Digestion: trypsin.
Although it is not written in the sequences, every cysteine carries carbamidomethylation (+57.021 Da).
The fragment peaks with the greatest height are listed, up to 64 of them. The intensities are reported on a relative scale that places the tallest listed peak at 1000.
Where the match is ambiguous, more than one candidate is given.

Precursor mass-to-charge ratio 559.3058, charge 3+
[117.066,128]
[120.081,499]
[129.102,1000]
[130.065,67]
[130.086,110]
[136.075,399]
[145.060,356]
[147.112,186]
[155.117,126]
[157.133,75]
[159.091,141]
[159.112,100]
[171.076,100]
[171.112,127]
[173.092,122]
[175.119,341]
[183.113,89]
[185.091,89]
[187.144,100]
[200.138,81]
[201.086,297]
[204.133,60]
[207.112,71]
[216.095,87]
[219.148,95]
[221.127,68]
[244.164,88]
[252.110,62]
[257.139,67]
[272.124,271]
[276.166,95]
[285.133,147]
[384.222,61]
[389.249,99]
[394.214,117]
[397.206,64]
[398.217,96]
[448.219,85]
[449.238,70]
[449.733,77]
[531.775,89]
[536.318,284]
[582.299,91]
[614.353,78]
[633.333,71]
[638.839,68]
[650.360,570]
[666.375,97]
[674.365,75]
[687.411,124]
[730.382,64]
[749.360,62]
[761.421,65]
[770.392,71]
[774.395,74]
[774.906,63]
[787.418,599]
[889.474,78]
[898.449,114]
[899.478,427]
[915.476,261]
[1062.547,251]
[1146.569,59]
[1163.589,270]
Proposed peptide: KEAALHVHKDFQPR
Match probability: 90%
Modified residues: none
Chemical formula: C75H118N24O20
Bond coverage: 6 of 13
Observed mass: 1674.896 Da
Residues the ladder does not order: E2-A3, A4-L5, V7-F11, Q12-P13
Peak labels:
[117.066,128] [none]
[120.081,499] [Imm-F]
[129.102,1000] [none]
[130.065,67] [none]
[130.086,110] [none]
[136.075,399] [none]
[145.060,356] [none]
[147.112,186] [none]
[155.117,126] [none]
[157.133,75] [none]
[159.091,141] [none]
[159.112,100] [none]
[171.076,100] [none]
[171.112,127] [none]
[173.092,122] [none]
[175.119,341] [y1]
[183.113,89] [none]
[185.091,89] [none]
[187.144,100] [none]
[200.138,81] [none]
[201.086,297] [none]
[204.133,60] [none]
[207.112,71] [none]
[216.095,87] [none]
[219.148,95] [none]
[221.127,68] [none]
[244.164,88] [none]
[252.110,62] [none]
[257.139,67] [none]
[272.124,271] [int(EAA)]
[276.166,95] [none]
[285.133,147] [none]
[384.222,61] [none]
[389.249,99] [none]
[394.214,117] [none]
[397.206,64] [none]
[398.217,96] [none]
[448.219,85] [none]
[449.238,70] [none]
[449.733,77] [none]
[531.775,89] [none]
[536.318,284] [none]
[582.299,91] [y9^2+]
[614.353,78] [none]
[633.333,71] [b6-17]
[638.839,68] [b11^2+]
[650.360,570] [b6]
[666.375,97] [none]
[674.365,75] [y11^2+]
[687.411,124] [none]
[730.382,64] [none]
[749.360,62] [none]
[761.421,65] [none]
[770.392,71] [none]
[774.395,74] [y13^2+]
[774.906,63] [none]
[787.418,599] [none]
[889.474,78] [none]
[898.449,114] [none]
[899.478,427] [none]
[915.476,261] [none]
[1062.547,251] [none]
[1146.569,59] [y9-17]
[1163.589,270] [y9]